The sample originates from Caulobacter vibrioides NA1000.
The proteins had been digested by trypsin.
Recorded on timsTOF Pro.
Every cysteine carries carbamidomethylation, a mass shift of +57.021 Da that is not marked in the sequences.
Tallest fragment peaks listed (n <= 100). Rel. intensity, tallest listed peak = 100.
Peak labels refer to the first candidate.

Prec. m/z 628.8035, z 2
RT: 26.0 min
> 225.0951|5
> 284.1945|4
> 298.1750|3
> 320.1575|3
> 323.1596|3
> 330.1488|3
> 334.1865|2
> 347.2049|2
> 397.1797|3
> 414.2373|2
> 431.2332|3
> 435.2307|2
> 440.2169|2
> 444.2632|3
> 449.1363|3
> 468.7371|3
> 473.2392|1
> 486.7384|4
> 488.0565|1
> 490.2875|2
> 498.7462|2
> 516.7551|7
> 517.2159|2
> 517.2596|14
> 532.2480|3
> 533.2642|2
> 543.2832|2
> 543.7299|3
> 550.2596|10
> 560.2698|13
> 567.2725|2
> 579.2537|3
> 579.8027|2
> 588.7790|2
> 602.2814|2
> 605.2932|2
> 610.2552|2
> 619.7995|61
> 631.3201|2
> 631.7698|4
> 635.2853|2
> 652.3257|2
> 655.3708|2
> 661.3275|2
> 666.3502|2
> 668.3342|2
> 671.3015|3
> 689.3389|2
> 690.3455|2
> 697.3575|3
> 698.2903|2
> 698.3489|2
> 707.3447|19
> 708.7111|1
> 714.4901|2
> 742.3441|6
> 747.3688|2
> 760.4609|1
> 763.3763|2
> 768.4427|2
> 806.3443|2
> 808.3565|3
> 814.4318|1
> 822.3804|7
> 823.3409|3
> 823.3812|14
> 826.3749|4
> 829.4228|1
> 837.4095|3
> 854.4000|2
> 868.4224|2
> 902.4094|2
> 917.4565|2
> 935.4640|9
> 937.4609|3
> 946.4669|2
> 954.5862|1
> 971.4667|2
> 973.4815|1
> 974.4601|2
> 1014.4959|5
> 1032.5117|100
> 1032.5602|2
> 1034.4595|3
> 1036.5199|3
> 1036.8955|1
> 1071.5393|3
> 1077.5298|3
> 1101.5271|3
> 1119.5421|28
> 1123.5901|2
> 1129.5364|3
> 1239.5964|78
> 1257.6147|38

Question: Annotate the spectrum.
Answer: y(4) at 431.2332, y(5) at 560.2698, y(6) at 707.3447, y(7) at 822.3804, y(8) at 935.4640, y(9) at 1032.5117, y(9)^2 at 516.7551, y(10) at 1119.5421, b(2) at 225.0951, b(4) at 435.2307, b(5) at 550.2596, b(7) at 826.3749, y(6)-H2O at 689.3389, y(8)-H2O at 917.4565, y(9)-H2O at 1014.4959, y(10)-H2O at 1101.5271, b(5)-H2O at 532.2480, b(7)-H2O at 808.3565, p-H2O^2 at 619.7995, int. SPI at 298.1750, int. PIDF at 473.2392, int. PIDFE at 602.2814

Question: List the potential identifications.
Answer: HSPIDFEANAR [99%]

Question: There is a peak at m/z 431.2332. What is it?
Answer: m/z 431.2332 represents y(4), namely the last 4 residues (ANAR), charge 1+.

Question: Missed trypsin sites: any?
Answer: No.

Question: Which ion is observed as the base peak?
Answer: The peak at m/z 1032.5117 is y(9): the last 9 residues (PIDFEANAR), charge 1+.

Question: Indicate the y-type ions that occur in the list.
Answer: y4, y5, y6, y7, y8, y9 and y10.